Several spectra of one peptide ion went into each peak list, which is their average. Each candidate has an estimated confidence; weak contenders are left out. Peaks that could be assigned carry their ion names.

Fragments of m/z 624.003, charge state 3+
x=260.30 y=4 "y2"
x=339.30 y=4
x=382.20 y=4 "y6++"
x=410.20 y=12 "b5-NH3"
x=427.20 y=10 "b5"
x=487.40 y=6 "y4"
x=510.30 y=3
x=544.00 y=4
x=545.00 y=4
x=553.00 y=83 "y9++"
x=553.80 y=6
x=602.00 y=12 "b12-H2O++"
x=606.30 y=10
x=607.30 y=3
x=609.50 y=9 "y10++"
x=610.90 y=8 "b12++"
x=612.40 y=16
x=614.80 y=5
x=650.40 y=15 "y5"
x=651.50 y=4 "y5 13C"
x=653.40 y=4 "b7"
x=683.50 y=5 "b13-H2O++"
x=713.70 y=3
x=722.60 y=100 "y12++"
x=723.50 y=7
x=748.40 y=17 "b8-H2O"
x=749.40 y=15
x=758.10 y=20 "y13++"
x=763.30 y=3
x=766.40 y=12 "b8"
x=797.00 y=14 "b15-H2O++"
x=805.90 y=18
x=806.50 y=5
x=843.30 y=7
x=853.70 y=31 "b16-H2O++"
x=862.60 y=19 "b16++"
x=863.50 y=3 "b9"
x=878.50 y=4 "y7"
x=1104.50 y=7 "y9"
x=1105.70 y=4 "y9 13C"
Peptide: ANGLAPELPEDLYNLIK [0.99]
Modified residues: none
Calculated monoisotopic mass: 1868.9884 Da
Matched intensity: 78%
Cleavages seen: 11 of 16
Protein: Small ribosomal subunit protein uS15 (rps13, P28189)
Protein positions: 77-93
Protein's organism: Schizosaccharomyces pombe
Order taken from the database: A1-L4, P6-E7, N14-L15

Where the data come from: The sample was obtained from Schizosaccharomyces pombe. Fragmentation was carried out by CID. Fragments were measured at unit resolution, so match them within 0.5 m/z.